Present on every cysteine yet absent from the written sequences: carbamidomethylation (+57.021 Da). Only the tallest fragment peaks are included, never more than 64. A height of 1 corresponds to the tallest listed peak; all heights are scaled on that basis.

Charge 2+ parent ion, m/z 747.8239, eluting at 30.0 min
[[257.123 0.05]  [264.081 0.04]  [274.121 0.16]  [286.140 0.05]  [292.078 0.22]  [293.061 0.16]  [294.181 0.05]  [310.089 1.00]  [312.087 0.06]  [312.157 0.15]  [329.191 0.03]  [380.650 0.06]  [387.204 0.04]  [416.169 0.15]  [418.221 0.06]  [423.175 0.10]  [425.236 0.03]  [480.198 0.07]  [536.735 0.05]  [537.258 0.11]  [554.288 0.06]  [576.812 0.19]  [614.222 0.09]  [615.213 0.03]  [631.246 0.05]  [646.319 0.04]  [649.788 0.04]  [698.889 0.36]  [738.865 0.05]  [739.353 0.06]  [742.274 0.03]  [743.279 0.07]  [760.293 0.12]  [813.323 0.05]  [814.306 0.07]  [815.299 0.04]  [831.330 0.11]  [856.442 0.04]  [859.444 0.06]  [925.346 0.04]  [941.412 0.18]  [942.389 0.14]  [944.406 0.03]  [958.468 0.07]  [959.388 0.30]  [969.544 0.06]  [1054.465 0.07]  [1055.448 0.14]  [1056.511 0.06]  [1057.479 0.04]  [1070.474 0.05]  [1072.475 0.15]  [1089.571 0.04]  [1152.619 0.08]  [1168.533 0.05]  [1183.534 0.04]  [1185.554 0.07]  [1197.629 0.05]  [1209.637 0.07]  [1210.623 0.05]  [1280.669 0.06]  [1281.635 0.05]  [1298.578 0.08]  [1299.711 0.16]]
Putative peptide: QQMNEEAQLLCM 0.99
Mods: only the fixed ones | Backbone bonds with an ion: 7 of 11 | Residues the ladder does not order: M3-E5, C11-M12
Peaks accounted for: b2 257.123 | y2-H2O 292.078 | y2 310.089 | int. LLC 387.204 | y3 423.175 | b5-NH3 614.222 | b5 631.246 | b6-H2O 742.274 | b6 760.293 | b7-H2O 813.323 | b7-NH3 814.306 | b7 831.330 | b8 959.388 | b9-H2O 1054.465 | b9-NH3 1055.448 | b9 1072.475 | b10-NH3 1168.533 | b10 1185.554

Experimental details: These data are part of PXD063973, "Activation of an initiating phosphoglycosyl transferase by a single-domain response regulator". Species of origin: Myxococcus xanthus DK 1622. Proteins were digested with trypsin. The measurements used Orbitrap Exploris 480 as the mass spectrometer and HCD for fragmentation.